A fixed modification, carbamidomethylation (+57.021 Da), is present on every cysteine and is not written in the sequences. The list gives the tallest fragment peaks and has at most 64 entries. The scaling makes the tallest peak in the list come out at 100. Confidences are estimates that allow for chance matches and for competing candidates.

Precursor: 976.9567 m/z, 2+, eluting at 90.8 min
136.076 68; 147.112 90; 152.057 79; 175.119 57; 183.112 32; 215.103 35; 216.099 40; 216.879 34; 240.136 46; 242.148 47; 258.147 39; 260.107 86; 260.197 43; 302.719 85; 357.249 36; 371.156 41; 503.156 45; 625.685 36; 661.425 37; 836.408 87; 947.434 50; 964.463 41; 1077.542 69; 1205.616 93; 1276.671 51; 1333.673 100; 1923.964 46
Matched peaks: 147.112: y_1 +K, 260.197: y_2 +I, 836.408: y_7, 964.463: y_8 +Q, 1077.542: y_9 +I, 1205.616: y_11 +GA, 1276.671: y_12 +A, 1333.673: y_13 +G, 260.107: b_2 +VC, 947.434: y_8-NH3, 216.099: int. SAG, 242.148: int. IQ
What it could be:
* VCSDSAGAGAIQGDEQFIK (confidence 0.99)
Formula: C81H129N23O31S
Monoisotopic mass: 1951.8946 Da
Source protein: TLDc domain-containing protein (CELE_Y39A3CL.4, A0A8S4QCF9)
Species: Caenorhabditis elegans
Measured neutral mass: 1951.899 Da

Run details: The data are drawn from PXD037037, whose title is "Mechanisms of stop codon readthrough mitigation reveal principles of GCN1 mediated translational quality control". Species listed for the study: Caenorhabditis elegans and Homo sapiens. The proteins were cleaved with trypsin. Instrument: Q Exactive HF, HCD.